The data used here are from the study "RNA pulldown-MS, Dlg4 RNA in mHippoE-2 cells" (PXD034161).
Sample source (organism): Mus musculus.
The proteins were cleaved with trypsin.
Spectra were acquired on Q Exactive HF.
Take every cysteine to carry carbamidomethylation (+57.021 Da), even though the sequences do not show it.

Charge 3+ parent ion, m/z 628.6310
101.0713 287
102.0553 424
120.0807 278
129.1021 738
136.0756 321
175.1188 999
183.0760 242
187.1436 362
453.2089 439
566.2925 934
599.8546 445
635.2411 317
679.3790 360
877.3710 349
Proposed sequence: SREDM[+15.9949]IEAEQIIYDR [90%]
PTMs: oxidation on M5
Elemental formula: C78H126N22O30S
Precursor error: -1.0 ppm
Share of listed intensity explained: 68%
Residues the ladder does not order: S1-M5, I6-E7, A8-Q10, Y13-D14
Fragment assignments: 175.1188 (y1), 566.2925 (y4), 453.2089 (y3), 102.0553 (imm E), 679.3790 (y5), 877.3710 (b7), 136.0756 (imm Y), 635.2411 (b5), 101.0713 (imm Q)